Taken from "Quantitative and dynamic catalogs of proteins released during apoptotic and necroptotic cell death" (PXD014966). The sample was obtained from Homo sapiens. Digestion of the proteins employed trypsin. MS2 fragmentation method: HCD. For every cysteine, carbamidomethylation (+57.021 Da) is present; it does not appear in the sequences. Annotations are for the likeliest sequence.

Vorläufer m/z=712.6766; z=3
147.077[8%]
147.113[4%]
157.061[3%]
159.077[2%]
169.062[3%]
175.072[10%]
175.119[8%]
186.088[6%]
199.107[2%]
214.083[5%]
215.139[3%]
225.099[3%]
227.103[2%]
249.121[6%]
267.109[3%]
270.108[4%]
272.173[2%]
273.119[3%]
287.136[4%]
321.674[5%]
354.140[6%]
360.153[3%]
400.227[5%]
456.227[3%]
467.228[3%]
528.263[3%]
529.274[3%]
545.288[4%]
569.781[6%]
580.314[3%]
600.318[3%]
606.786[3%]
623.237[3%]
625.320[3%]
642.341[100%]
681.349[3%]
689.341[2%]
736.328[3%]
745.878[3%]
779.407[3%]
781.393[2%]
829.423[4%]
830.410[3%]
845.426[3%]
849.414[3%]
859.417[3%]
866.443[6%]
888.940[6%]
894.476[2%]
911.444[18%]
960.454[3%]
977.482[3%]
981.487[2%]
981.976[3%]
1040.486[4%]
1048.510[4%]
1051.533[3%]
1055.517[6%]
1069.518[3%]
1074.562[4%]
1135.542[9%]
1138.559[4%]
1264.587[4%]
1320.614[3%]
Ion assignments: {"175.119": "y1+", "545.288": "y4+", "642.341": "y5+", "321.674": "y5++", "911.444": "y8+", "456.227": "y8++", "1040.486": "y9+", "1264.587": "y11+", "689.341": "y12++", "745.878": "y13++", "845.426": "y15++", "888.940": "y16++", "981.487": "y18++", "175.072": "b2+", "360.153": "b4+", "528.263": "y4-NH3+", "625.320": "y5-NH3+", "157.061": "b2-H2O+", "214.083": "b3-H2O+", "147.077": "a2+", "159.077": "internal SA", "186.088": "internal GQ", "199.107": "internal EP-CO", "225.099": "internal SH", "227.103": "internal EP", "267.109": "internal HE", "270.108": "internal PGD", "273.119": "internal SGQ", "287.136": "internal QSA", "354.140": "internal SHE", "467.228": "internal LSHE"}
Candidate peptides:
1) SSGQSAQLLSHEPGDPPCLR, 99%
Modifications: only the fixed ones
Molecular formula: C88H142N28O32S
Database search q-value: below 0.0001
From protein: Nuclear pore complex protein Nup93 (NUP93, Q8N1F7)
Location: 505-524
Protein's organism: Homo sapiens
Neutral mass: 2135.008 Da